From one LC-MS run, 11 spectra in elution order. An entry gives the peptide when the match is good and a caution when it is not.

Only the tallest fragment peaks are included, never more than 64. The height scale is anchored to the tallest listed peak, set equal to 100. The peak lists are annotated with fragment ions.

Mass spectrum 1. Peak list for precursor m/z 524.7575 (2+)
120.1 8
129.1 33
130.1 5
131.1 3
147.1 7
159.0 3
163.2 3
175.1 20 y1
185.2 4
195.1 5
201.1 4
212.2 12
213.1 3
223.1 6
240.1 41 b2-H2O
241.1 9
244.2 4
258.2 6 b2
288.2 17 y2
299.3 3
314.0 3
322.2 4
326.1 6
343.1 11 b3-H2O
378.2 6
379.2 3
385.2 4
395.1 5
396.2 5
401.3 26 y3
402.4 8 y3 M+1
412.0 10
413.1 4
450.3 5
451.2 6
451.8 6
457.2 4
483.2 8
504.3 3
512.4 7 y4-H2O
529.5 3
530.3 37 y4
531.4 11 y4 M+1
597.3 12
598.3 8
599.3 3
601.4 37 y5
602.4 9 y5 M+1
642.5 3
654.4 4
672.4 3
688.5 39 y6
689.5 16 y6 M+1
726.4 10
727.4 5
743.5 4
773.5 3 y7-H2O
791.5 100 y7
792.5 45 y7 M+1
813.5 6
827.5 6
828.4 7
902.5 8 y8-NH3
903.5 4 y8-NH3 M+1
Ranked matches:
  EQCSAELLR [90%]

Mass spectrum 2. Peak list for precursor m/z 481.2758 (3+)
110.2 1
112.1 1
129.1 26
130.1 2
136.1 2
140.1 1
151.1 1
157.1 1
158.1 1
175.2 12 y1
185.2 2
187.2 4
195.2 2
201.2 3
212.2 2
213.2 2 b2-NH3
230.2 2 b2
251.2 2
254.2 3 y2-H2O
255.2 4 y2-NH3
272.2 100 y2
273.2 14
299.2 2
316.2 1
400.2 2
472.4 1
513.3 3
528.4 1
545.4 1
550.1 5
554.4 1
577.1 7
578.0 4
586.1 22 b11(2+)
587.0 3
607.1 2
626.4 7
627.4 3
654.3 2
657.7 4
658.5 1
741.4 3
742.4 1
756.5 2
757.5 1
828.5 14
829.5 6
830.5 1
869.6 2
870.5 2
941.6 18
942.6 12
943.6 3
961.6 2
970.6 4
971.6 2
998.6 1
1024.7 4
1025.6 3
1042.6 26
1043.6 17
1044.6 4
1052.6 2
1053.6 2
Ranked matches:
  KTISDIIAGRDPR [99%]
Mods: none | Chemical formula: C61H108N20O20 | Matched intensity: 37% | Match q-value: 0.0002

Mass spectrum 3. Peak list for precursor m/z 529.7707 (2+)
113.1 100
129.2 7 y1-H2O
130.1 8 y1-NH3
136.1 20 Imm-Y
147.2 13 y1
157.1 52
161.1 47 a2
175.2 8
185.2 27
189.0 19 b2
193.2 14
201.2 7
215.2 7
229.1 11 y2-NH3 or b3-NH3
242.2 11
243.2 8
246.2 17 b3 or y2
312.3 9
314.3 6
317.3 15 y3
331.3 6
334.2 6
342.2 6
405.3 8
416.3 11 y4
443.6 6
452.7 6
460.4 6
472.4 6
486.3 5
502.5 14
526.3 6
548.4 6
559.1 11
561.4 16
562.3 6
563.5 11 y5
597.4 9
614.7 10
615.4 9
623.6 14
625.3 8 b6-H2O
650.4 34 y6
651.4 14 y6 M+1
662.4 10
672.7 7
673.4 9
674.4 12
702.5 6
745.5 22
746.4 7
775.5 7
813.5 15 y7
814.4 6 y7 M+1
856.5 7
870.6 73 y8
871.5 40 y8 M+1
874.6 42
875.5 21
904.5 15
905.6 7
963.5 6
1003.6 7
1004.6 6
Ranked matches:
  GMGYSFVAVK [99%]
Mods: none | Chemical formula: C49H75N11O13S | Matched intensity: 38% | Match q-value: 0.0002

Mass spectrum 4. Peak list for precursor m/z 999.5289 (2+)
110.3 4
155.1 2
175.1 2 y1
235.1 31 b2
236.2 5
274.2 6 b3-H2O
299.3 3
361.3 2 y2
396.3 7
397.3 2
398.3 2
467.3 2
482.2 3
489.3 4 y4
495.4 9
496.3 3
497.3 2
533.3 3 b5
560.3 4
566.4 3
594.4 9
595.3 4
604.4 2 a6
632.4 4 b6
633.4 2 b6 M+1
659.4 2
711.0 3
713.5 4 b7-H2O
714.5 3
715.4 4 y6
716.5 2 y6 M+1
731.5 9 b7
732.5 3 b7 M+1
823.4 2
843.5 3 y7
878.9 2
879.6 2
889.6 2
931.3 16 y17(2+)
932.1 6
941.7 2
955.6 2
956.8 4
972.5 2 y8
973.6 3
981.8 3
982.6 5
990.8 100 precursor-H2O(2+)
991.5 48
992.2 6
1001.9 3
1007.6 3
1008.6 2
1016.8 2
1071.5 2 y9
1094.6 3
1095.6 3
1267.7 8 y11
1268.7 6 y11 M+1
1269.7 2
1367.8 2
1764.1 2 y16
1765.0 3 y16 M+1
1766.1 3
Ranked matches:
  HPGLQVVPVVEQPEAGWR [99%]
Mods: none | Chemical formula: C91H140N26O25 | Matched intensity: 55% | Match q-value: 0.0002

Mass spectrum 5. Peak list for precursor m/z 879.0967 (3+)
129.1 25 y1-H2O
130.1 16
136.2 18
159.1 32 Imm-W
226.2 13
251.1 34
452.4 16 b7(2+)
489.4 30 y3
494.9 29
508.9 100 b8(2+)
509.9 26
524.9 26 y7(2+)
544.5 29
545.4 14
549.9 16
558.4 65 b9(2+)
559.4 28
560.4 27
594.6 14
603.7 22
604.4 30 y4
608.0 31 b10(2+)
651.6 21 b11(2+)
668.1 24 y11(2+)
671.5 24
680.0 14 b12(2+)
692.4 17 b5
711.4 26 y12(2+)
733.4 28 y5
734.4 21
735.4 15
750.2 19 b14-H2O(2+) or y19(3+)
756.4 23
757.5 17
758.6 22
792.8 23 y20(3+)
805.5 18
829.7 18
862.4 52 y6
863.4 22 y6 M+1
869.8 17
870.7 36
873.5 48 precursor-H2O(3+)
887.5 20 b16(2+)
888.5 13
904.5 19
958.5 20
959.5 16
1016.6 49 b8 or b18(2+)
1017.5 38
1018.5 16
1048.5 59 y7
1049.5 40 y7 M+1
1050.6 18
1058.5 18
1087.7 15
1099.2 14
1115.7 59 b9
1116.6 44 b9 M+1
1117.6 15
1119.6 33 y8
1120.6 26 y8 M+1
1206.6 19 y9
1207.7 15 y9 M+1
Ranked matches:
  MEQFRPNLVVSGASAWEEDRWK [99%]
Mods: none | Chemical formula: C117H175N33O35S | Matched intensity: 59% | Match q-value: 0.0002

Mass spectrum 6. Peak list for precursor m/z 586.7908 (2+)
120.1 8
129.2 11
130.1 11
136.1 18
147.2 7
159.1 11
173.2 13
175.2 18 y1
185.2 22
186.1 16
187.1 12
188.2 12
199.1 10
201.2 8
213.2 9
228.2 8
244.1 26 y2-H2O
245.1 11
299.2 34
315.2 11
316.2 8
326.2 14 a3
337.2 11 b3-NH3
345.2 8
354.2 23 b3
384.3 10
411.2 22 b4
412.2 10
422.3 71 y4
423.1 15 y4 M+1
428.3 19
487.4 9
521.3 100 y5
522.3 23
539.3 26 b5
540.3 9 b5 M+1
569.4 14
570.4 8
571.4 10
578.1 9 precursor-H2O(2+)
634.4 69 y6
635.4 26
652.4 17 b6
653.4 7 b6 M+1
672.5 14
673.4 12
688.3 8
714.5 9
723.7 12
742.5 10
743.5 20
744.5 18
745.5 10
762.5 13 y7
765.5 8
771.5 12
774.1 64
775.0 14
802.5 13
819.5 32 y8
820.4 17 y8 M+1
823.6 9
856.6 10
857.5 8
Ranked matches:
  [-17.0265]-QEIGQIVGCSR [90%]

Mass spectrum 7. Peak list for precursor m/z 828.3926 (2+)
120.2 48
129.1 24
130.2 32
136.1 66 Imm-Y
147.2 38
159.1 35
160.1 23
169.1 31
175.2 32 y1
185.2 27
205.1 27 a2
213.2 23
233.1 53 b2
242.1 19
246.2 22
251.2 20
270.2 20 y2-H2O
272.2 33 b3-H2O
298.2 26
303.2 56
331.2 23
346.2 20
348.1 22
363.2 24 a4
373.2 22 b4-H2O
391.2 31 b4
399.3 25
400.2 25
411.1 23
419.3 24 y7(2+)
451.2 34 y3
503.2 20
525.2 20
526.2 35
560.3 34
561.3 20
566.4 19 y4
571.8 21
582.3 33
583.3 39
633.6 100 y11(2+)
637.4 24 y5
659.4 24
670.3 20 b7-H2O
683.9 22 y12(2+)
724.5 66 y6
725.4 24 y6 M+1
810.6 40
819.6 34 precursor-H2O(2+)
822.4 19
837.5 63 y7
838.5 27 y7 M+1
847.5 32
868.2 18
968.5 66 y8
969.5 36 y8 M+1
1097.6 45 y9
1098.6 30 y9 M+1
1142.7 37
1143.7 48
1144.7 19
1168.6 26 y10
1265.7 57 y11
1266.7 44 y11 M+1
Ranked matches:
  MTGTPAEMLSADYIR [50%]
  MTGTPAEMLSADYLR [50%]
The I/L forms fit the peaks equally well.

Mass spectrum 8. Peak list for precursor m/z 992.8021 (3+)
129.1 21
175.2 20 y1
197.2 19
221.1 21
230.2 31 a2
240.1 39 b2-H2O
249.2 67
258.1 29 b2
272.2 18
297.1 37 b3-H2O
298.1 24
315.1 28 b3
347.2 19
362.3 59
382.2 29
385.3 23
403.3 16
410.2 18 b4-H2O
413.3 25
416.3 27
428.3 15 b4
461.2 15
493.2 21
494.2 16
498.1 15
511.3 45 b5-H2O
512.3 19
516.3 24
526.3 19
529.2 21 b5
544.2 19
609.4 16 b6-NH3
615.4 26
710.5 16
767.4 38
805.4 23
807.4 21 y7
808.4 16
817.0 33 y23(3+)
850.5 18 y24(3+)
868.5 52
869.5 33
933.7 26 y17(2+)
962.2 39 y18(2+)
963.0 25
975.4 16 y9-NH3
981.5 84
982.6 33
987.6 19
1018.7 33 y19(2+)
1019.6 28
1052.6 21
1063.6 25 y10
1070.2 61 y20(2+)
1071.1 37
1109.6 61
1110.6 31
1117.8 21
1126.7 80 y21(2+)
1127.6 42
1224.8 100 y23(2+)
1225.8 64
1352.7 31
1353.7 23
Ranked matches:
  EQGLTPVLCIGETEAENEAGKTEEVCAR [90%]

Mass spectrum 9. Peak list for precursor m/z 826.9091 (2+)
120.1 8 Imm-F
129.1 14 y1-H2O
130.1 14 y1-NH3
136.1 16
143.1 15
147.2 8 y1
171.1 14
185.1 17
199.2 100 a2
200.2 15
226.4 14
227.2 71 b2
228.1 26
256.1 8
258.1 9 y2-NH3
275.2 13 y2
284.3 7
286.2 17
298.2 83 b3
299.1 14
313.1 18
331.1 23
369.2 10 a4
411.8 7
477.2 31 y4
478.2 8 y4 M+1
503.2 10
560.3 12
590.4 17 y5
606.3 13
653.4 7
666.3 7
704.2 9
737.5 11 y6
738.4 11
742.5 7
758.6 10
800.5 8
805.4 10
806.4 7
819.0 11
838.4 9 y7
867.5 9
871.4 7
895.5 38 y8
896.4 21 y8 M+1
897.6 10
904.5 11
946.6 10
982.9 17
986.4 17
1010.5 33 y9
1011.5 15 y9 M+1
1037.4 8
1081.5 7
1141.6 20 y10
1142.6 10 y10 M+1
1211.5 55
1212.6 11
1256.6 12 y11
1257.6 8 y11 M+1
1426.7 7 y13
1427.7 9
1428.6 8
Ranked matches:
  LIAVDMDGTFLSDQK [90%]
Mods: none | Chemical formula: C72H117N17O25S | Matched intensity: 53% | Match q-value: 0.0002

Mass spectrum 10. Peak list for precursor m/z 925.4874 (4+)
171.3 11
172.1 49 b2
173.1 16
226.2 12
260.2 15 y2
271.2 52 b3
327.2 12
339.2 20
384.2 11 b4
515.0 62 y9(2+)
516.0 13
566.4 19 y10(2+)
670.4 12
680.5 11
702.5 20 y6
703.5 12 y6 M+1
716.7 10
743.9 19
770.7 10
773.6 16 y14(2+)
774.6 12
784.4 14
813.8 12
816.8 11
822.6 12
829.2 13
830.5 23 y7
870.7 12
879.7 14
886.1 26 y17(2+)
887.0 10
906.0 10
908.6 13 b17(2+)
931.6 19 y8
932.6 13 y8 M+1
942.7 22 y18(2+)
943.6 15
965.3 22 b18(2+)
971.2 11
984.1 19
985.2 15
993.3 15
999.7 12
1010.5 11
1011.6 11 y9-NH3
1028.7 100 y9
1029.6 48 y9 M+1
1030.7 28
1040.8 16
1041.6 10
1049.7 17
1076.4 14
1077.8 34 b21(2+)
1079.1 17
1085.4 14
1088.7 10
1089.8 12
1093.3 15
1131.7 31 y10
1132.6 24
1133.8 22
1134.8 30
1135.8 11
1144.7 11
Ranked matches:
  GNVINLSLGFSHPVDHQLPAGITAECPTQTEIVLK [90%]

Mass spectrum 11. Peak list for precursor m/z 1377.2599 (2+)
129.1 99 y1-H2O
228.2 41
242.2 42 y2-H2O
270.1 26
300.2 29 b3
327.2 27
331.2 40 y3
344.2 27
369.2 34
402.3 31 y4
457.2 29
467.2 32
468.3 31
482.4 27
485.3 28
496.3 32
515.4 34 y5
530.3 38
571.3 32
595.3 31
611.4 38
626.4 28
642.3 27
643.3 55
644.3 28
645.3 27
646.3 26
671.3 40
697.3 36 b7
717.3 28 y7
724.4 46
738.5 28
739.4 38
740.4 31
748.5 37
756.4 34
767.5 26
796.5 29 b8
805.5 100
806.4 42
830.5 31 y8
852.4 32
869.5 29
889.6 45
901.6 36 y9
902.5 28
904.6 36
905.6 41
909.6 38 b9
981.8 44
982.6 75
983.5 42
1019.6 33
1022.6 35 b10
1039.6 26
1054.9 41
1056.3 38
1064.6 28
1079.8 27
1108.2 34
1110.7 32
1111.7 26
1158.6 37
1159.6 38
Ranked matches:
  GEIKPGDVLIEATSGNTGIALAMIAALK [85%]
Mods: none | Chemical formula: C121H209N31O39S | Matched intensity: 22% | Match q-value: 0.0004

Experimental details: Proteins were proteolysed with trypsin. Fragmentation by HCD; spectra measured on Orbitrap Fusion. Fragments were measured at unit resolution, so match them within 0.5 m/z.